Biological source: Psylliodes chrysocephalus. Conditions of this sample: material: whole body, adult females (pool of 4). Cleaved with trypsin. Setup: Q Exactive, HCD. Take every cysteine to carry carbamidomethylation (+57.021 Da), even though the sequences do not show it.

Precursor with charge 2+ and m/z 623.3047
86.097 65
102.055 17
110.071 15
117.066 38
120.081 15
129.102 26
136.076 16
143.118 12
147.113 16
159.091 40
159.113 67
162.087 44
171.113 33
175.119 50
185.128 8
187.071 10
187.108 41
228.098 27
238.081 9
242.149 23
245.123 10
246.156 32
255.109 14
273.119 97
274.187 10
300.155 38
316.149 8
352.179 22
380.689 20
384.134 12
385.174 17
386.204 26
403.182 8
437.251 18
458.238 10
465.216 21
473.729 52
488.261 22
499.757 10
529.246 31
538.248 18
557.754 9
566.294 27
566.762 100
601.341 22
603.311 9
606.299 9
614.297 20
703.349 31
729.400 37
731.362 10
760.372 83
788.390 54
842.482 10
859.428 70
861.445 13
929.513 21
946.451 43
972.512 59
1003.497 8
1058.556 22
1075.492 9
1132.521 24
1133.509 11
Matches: {"IGEWGHEYVR": 0.99}
PTMs: none
Precursor error: +0.8 ppm
Explained intensity: 47%
Bonds covered: 9 of 9
Neutral mass: 1244.595 Da
Fragment matches: 86.097: immonium L/I | 102.055: immonium E | 110.071: immonium H | 136.076: immonium Y | 143.118: a2 | 159.091: immonium W | 171.113: b2 | 175.119: y1 | 187.071: internal GE | 274.187: y2 | 300.155: b3 | 352.179: y5 2+ | 380.689: y6 2+ | 437.251: y3 | 465.216: y7-NH3 2+ | 473.729: y7 2+ | 529.246: y8-H2O 2+ | 538.248: y8 2+ | 557.754: y9-H2O 2+ | 566.294: y4 | 566.762: y9 2+ | 614.297: p-H2O 2+ | 703.349: y5 | 760.372: y6 | 946.451: y7 | 1075.492: y8 | 1132.521: y9